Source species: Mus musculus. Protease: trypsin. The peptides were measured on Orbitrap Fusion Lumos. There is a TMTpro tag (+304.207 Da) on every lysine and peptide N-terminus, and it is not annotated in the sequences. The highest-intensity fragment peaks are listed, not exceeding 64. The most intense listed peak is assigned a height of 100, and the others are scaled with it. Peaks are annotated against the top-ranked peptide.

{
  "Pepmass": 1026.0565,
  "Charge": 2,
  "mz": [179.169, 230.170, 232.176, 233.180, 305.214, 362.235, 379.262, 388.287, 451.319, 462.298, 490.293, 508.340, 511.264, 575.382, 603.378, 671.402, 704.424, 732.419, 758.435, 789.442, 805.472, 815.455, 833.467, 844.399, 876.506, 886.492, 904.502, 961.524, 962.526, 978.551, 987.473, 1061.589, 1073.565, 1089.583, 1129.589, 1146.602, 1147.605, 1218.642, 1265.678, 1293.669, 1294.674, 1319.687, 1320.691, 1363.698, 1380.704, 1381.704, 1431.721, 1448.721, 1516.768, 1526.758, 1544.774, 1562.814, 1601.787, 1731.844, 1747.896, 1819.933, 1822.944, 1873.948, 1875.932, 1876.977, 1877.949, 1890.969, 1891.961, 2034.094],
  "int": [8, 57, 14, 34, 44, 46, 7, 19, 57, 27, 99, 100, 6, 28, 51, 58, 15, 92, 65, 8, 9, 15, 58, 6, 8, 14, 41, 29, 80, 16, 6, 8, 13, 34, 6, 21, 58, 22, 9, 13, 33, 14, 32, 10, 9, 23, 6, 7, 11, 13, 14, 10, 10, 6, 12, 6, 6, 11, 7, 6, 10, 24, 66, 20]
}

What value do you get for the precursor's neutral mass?
2050.098 Da, found by subtracting 1.00728 from the m/z and multiplying the difference by 2.

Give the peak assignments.
y1 +K at 451.319, y2 +G at 508.340, y3 +Y at 671.402, y4 +S at 758.435, y6 +GF at 962.526, y8 +GQ at 1147.605, y9 +A at 1218.642, y10 +T at 1319.687, y11 +E at 1448.721, b1 +G at 362.235, b2 +Q at 490.293, b3 +L at 603.378, b4 +E at 732.419, b5 +T at 833.467, b6 +A at 904.502, b7 +G at 961.524, b8 +Q at 1089.583, b9 +G at 1146.602, b10 +F at 1293.669, b11 +S at 1380.704, y7-17 at 1073.565, y12-17 at 1544.774, b5-18 at 815.455, b6-18 at 886.492, a2 at 462.298, a3 at 575.382, a4 at 704.424, a5 at 805.472, a6 at 876.506, a8 at 1061.589, a10 at 1265.678, tag ion at 305.214

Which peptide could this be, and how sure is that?
GQLETAGQGFSYGK
How sure: confident, 99%
Also possible: none

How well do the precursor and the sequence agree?
The deviation from the calculated m/z of 1026.0563 is +0.2 ppm.

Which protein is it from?
Myozenin-1 (Myoz1, Q9JK37), residues 96 to 109.

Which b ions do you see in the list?
b1, b2, b3, b4, b5, b6, b7, b8, b9, b10 and b11.